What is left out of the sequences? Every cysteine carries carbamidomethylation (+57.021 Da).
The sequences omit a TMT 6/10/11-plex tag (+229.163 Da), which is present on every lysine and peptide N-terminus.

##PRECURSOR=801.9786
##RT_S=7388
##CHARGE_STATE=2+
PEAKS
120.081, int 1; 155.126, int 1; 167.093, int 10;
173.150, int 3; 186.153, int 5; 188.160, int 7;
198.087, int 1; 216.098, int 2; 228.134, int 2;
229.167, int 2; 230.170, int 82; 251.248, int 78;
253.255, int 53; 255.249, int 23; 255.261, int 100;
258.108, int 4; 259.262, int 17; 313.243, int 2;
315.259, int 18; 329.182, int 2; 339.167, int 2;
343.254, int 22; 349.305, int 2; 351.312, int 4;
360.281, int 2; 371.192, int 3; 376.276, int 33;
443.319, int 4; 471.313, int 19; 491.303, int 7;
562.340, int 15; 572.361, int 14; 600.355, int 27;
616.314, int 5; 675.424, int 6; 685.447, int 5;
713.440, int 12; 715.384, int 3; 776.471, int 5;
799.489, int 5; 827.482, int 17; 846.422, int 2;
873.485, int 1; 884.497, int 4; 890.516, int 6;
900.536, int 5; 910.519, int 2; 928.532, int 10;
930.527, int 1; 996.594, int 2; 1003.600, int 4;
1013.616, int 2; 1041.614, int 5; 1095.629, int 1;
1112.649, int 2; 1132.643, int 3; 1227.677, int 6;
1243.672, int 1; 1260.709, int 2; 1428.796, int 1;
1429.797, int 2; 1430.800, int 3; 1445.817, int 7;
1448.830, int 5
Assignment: LQELNTIADK (very high)
Monoisotopic mass: 1601.9394 Da | Precursor error: +2.0 ppm | Intensity explained: 49% | Backbone bonds with an ion: 9 of 9 | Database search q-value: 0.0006 | Source protein: Spectrin alpha (MGAL_10B045158, A0A8B6D810) | Protein positions: 1141-1150 | Species: Mytilus galloprovincialis | Measured neutral mass: 1601.943 Da | Residues the ladder does not order: none
Explained peaks: tag ion = 230.170 | a1 = 315.259 | int. LNT = 329.182 | b1 = 343.254 | int. QEL = 371.192 | y1 = 376.276 | a2 = 443.319 | b2 = 471.313 | y2 = 491.303 | y3 = 562.340 | a3 = 572.361 | b3 = 600.355 | y4 = 675.424 | a4 = 685.447 | b4 = 713.440 | y5 = 776.471 | a5 = 799.489 | b5 = 827.482 | y6-NH3 = 873.485 | y6 = 890.516 | a6 = 900.536 | b6-H2O = 910.519 | b6 = 928.532 | y7 = 1003.600 | a7 = 1013.616 | b7 = 1041.614 | b8-NH3 = 1095.629 | b8 = 1112.649 | y8 = 1132.643 | b9 = 1227.677 | y9-NH3 = 1243.672 | y9 = 1260.709

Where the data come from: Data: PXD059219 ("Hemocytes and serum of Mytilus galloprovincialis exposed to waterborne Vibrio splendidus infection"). This sample is of Mytilus galloprovincialis origin. Sample conditions: run type: fraction series; material: hemocytes; tmt mix: 5 control and 5 Vibrio splendidus infected pools; fraction: high pH fraction 5. Digest: trypsin. Spectrometer: LTQ Orbitrap Elite.